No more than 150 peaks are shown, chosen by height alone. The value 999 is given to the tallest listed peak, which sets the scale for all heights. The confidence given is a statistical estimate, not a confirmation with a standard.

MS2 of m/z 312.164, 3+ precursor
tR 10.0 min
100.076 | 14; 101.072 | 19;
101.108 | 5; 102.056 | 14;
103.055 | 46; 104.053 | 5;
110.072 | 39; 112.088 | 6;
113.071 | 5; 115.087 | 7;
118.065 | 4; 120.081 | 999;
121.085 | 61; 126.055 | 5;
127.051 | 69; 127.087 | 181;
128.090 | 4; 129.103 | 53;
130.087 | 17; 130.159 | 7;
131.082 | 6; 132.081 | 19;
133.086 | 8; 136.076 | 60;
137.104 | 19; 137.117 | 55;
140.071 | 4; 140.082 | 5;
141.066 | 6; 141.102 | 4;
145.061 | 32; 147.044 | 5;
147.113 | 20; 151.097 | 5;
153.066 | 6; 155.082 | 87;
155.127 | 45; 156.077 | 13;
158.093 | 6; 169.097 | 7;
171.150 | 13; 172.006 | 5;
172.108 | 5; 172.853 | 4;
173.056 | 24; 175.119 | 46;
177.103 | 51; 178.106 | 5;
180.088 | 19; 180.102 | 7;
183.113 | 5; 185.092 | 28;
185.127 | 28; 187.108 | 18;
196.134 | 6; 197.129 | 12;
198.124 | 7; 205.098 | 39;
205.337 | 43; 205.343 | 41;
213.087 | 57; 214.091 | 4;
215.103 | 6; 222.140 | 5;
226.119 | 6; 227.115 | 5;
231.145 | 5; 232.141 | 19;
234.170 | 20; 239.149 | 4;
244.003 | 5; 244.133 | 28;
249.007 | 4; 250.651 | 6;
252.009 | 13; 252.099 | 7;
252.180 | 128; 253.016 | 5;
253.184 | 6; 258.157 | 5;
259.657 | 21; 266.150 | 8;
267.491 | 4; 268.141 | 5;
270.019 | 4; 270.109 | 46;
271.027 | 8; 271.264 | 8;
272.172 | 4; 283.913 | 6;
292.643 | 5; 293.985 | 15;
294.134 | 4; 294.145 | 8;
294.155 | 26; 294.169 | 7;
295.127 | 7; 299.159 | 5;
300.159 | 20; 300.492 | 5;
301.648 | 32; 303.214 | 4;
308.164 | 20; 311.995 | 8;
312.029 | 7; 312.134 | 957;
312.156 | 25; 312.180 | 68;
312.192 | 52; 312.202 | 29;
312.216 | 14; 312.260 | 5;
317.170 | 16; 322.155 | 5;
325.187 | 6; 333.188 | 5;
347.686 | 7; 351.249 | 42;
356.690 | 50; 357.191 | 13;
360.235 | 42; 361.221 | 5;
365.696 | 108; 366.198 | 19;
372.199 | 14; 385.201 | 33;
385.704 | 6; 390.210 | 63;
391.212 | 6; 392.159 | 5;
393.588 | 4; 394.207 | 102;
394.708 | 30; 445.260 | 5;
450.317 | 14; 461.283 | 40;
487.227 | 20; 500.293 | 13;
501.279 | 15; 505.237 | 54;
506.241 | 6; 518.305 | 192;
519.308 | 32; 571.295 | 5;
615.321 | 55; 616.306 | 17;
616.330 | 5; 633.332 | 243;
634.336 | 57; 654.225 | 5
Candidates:
1. FGPDGTGRK, confident
Mods: none
Calculated mass: 933.4668 Da
Protein: A-kinase anchor protein 8 (AKAP8, O43823)
Protein positions: 296-304
Precursor neutral mass: 933.470 Da
Stretches of unproven order: none
Peak labels:
120.081	F immonium
633.332	y6
518.305	y5
127.087	internal GP-CO
365.696	y7^2
394.207	y8^2
155.082	internal GP
121.085	F immonium isotope
213.087	internal PD
634.336	y6 isotope
615.321	y6-H2O
129.103	y1-H2O
177.103	a2
356.690	y7-H2O^2
270.109	internal GPD
360.235	y3
461.283	y4
205.098	b2
385.201	y8-H2O^2
519.308	y5 isotope
145.061	internal DG-CO
394.708	y8^2 isotope
244.133	y7^3
185.092	internal PD-CO
173.056	internal DG
259.657	y5^2
147.113	y1
308.164	y6-H2O^2
366.198	y7^2 isotope
616.306	y6-NH3
130.087	y1-NH3
317.170	y6^2
501.279	y5-NH3
372.199	internal GTGR
357.191	y7-H2O^2 isotope
500.293	y5-H2O
250.651	y5-H2O^2
385.704	y8-H2O^2 isotope
112.088	R-NH3 immonium
616.330	y6-H2O isotope
172.108	y3-NH3^2
178.106	a2 isotope
101.108	K immonium
222.140	y4-H2O^2
231.145	y4^2
128.090	internal GP-CO isotope
214.091	internal PD isotope
303.214	y2

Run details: Source species: Homo sapiens. Conditions of this sample: strain: HEK293; material: cells; method: SILAC labelling; fraction: 07. Enzymatic digestion was performed using trypsin. Fragmented using HCD.